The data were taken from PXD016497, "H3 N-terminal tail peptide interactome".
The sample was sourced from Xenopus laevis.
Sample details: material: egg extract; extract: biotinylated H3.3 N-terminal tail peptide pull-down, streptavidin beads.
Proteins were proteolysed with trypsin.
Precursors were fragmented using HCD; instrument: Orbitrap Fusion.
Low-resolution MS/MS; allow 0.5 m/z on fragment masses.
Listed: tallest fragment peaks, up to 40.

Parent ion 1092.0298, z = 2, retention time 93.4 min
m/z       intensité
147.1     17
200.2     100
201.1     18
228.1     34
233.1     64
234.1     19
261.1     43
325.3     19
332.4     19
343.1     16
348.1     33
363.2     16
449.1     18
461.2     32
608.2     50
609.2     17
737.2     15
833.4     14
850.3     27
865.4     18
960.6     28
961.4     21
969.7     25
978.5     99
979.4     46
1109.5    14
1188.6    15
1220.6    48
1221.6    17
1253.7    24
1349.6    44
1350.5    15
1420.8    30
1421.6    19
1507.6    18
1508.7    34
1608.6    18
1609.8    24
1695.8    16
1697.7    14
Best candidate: NIPYSTSAEELQEIFENAK - 0.99
PTMs: none
Monoisotopic mass: 2182.0430 Da
Precursor mass error: +0.9 ppm
Backbone bonds with an ion: 14 of 18
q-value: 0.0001
Measured neutral mass: 2182.045 Da
Residues the ladder does not order: N1-I2, E10-L11, E13-I14, N17-A18
Fragment ions: 147.1 is y1, 200.2 is a2, 228.1 is b2, 325.3 is b3, 332.4 is y3, 461.2 is y4, 608.2 is y5, 609.2 is y5+i, 833.4 is y7-NH3, 850.3 is y7, 960.6 is y8-H2O, 961.4 is y8-H2O+i, 969.7 is y17-H2O²⁺, 978.5 is y8, 979.4 is y8+i, 1188.6 is b11-NH3, 1220.6 is y10, 1221.6 is y10+i, 1349.6 is y11, 1350.5 is y11+i, 1420.8 is y12, 1421.6 is y12+i, 1507.6 is y13, 1608.6 is y14, 1695.8 is y15